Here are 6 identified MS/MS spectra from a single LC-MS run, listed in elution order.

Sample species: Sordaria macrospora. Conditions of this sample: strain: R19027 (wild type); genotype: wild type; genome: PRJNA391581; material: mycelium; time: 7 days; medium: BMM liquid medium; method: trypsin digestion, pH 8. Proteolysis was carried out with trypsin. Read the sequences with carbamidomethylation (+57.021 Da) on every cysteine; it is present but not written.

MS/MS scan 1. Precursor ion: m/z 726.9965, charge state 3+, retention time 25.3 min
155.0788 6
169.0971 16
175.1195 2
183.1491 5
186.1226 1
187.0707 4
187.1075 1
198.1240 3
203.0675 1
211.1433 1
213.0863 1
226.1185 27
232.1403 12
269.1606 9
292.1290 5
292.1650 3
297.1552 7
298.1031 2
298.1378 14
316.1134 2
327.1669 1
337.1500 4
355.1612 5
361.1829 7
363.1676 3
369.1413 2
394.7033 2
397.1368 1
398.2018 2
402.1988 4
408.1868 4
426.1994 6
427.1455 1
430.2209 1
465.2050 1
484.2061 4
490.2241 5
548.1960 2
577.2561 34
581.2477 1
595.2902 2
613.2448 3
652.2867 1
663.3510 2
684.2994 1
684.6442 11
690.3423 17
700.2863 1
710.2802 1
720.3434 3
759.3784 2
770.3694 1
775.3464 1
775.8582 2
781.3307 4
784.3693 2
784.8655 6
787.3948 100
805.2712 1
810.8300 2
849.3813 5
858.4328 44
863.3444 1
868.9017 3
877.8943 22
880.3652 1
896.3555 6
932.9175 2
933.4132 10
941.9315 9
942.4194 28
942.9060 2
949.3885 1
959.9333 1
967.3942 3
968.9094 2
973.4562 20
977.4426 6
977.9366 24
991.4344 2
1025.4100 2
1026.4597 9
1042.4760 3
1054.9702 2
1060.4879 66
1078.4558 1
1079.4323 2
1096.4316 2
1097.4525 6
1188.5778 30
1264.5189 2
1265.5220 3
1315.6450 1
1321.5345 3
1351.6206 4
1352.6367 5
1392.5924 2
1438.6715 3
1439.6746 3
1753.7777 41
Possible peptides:
1. AGPAEGEESYKSDAPLSEEGR (confidence 99%)
Peak labels:
169.0971,int. PA
175.1195,y1
183.1491,int. PL-CO
187.0707,int. EG
198.1240,a3
203.0675,int. SD
211.1433,int. PL
226.1185,b3
232.1403,y2
269.1606,a4
292.1650,int. YK
297.1552,b4
298.1031,int. EGE-H2O
298.1378,int. PAE
316.1134,int. EGE
355.1612,int. GPAE
361.1829,y3
398.2018,a5
402.1988,int. KSDA
408.1868,b5-H2O
426.1994,b5
465.2050,b6-H2O
484.2061,int. PAEGE
490.2241,y4
577.2561,y5
613.2448,int. PAEGEE
690.3423,y6
770.3694,y7-NH3
775.8582,y14-NH3 2+
784.3693,y14 2+
787.3948,y7
858.4328,y8
932.9175,y17-H2O 2+
933.4132,y17-NH3 2+
941.9315,y17 2+
968.9094,y18-NH3 2+
973.4562,y9
977.4426,y18 2+
1042.4760,y10-H2O
1060.4879,y10
1188.5778,y11
1321.5345,b13
1392.5924,b14
1438.6715,y13
1439.6746,y13 13C
1753.7777,y16

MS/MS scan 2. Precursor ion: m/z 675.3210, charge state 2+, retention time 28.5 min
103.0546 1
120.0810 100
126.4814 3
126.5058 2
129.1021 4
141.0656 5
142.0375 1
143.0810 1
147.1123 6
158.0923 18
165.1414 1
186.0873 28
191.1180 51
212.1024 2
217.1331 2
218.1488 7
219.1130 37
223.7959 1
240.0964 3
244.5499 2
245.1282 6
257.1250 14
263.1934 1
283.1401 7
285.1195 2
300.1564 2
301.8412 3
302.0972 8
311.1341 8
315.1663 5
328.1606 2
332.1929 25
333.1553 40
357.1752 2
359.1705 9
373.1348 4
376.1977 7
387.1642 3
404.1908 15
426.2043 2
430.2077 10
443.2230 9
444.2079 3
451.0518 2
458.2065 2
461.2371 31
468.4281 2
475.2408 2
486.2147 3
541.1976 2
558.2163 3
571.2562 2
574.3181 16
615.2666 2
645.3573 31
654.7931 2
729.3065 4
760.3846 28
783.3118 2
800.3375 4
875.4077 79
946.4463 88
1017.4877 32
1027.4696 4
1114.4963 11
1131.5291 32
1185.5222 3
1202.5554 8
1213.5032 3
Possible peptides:
1. FANAADDAIENAK (confidence 99%)
Peak labels:
120.0810,immonium F
129.1021,y1-H2O
143.0810,int. AA
147.1123,y1
158.0923,int. AN-CO
186.0873,int. AN
191.1180,a2
218.1488,y2
219.1130,b2
257.1250,int. ANA
300.1564,int. DAI
302.0972,int. ADD
315.1663,y3-NH3
328.1606,int. ANAA
332.1929,y3
333.1553,b3
357.1752,int. IEN
373.1348,int. AADD
376.1977,a4
387.1642,b4-NH3
404.1908,b4
443.2230,y4-H2O
444.2079,y4-NH3
458.2065,b5-NH3
461.2371,y4
574.3181,y5
645.3573,y6
760.3846,y7
875.4077,y8
946.4463,y9
1017.4877,y10
1131.5291,y11
1185.5222,b12-H2O
1202.5554,y12

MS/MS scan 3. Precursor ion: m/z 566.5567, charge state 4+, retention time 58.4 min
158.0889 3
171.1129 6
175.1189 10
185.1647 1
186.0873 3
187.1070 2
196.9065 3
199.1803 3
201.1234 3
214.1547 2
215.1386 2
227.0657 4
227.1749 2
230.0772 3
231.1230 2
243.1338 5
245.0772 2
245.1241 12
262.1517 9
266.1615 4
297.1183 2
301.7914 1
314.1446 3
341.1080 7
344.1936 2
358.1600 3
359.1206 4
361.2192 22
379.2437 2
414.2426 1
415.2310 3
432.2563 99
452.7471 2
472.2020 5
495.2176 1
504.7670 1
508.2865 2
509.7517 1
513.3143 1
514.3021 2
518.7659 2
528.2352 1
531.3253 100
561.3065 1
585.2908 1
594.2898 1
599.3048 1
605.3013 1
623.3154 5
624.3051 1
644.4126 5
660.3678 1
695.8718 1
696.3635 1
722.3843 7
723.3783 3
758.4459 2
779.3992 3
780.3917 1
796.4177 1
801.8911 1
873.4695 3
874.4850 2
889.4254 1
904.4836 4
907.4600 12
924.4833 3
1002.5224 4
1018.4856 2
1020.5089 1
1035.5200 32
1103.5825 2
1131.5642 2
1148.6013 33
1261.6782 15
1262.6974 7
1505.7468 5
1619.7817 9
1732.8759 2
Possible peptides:
1. KHLEDVGQQLIEDNIVAVSR (confidence 99%)
Peak labels:
171.1129,int. VA
175.1189,y1
186.0873,int. GQ
187.1070,int. VS
199.1803,int. LI-CO
215.1386,int. LE-CO
227.0657,int. ED-H2O
227.1749,int. LI
230.0772,int. DN
243.1338,int. LE
245.0772,int. ED
245.1241,y2-NH3
262.1517,y2
266.1615,b2
314.1446,int. GQQ
341.1080,int. EDN-H2O
344.1936,y3-NH3
358.1600,int. LED
359.1206,int. EDN
361.2192,y3
379.2437,b3
414.2426,y4-H2O
415.2310,y4-NH3
432.2563,y4
472.2020,int. IEDN
495.2176,int. HLED
508.2865,b4
509.7517,b9-NH3 2+
513.3143,y5-H2O
514.3021,y5-NH3
531.3253,y5
605.3013,b5-H2O
623.3154,b5
644.4126,y6
695.8718,b12 2+
722.3843,b6
758.4459,y7
779.3992,b7
801.8911,b14-NH3 2+
873.4695,y8
907.4600,b8
1002.5224,y9
1018.4856,b9-NH3
1035.5200,b9
1131.5642,b10-NH3
1148.6013,b10
1261.6782,b11
1505.7468,b13
1619.7817,b14
1732.8759,b15

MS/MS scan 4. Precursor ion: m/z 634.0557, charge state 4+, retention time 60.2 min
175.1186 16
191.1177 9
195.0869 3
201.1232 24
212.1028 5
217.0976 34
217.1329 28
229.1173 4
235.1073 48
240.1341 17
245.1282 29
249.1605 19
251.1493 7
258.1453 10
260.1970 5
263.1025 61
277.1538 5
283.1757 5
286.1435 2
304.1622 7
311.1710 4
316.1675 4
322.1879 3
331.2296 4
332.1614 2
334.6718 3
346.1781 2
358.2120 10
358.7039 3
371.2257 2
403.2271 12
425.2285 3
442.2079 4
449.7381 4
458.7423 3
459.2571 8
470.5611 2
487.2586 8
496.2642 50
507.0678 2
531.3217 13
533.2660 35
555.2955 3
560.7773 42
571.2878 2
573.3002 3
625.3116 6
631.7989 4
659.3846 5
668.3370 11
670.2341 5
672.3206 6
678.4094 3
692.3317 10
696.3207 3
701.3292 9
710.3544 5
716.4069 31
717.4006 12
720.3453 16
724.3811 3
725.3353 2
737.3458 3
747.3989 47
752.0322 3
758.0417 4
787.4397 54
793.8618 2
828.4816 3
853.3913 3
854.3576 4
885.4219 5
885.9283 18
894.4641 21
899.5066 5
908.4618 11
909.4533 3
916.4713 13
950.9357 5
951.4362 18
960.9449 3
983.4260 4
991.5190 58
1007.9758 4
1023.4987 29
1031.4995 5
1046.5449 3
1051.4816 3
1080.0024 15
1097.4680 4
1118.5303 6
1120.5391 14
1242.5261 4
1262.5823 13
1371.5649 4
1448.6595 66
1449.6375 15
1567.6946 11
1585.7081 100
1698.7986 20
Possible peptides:
1. FDLGSLMALHGESGSDEAGQKVER (confidence 99%)
Peak labels:
175.1186,y1
235.1073,a2
240.1341,int. LGS-H2O
258.1453,int. LGS
263.1025,b2
304.1622,y2
316.1675,int. LMA
322.1879,int. ALH
332.1614,int. SLM
358.7039,y6 2+
371.2257,int. LGSL
403.2271,y3
449.7381,y8-H2O 2+
458.7423,y8 2+
531.3217,y4
631.7989,y12 2+
659.3846,y5
696.3207,y13 2+
716.4069,y6
787.4397,y7
885.4219,y17 2+
916.4713,y8
950.9357,y18 2+
1031.4995,y9
1118.5303,y10
1262.5823,y12
1448.6595,y14
1567.6946,y15-H2O
1585.7081,y15
1698.7986,y16
Probable co-eluting peptide: FPDDDYALALK (2+, m/z 634.31): b2 245.1282, y2 260.1970, y3 331.2296, y8 908.4618, y9 1023.4987, y10 1120.5391

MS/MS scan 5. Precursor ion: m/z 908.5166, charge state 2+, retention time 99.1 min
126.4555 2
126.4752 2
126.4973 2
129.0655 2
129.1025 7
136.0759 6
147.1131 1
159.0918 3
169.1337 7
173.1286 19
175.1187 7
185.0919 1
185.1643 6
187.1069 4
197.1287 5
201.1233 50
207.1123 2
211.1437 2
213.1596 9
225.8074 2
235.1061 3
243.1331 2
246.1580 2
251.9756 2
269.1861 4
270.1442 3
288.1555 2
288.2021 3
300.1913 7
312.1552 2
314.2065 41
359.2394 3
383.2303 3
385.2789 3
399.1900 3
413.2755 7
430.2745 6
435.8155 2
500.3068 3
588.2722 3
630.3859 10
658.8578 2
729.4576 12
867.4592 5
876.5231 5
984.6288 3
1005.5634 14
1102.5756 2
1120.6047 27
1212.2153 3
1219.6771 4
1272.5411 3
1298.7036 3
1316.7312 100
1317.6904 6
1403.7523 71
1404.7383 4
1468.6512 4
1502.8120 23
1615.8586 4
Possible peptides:
1. TVLVSPVDEFVTVALAR (confidence 99%)
Peak labels:
169.1337,int. PV-CO
173.1286,a2
175.1187,y1
185.0919,int. SP
185.1643,int. VL-CO
187.1069,int. VS
197.1287,int. PV
201.1233,b2
213.1596,int. VL
246.1580,y2
300.1913,int. LVS
312.1552,int. PVD
314.2065,b3
359.2394,y3
383.2303,int. VSPV
385.2789,a4
399.1900,int. SPVD
413.2755,b4
430.2745,y4
500.3068,b5
630.3859,y6
658.8578,y12 2+
729.4576,y7
876.5231,y8
1005.5634,y9
1102.5756,y10-H2O
1120.6047,y10
1219.6771,y11
1298.7036,y12-H2O
1316.7312,y12
1403.7523,y13
1502.8120,y14

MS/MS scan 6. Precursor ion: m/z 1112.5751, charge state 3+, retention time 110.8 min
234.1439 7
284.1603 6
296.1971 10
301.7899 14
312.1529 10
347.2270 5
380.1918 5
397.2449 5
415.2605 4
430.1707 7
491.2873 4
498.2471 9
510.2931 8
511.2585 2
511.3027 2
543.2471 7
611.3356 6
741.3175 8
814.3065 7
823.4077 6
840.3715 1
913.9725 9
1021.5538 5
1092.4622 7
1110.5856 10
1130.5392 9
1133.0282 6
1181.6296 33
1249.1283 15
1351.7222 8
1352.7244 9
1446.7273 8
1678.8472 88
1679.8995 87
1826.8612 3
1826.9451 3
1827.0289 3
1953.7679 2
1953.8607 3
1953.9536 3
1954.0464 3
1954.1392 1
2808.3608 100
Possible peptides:
1. LSITNPDVWNEIQFPTEAVAEELKTYISK (confidence 90%)
Peak labels:
234.1439,y2
296.1971,b3-H2O
312.1529,int. PDV
347.2270,y3
397.2449,b4-H2O
415.2605,b4
430.1707,int. WNE
491.2873,y8 2+
510.2931,y4
611.3356,y5
741.3175,int. PDVWNE
823.4077,b8-NH3
1110.5856,y9
1181.6296,y10
1351.7222,y12
1352.7244,y12 13C
1954.0464,y17
2808.3608,b25-H2O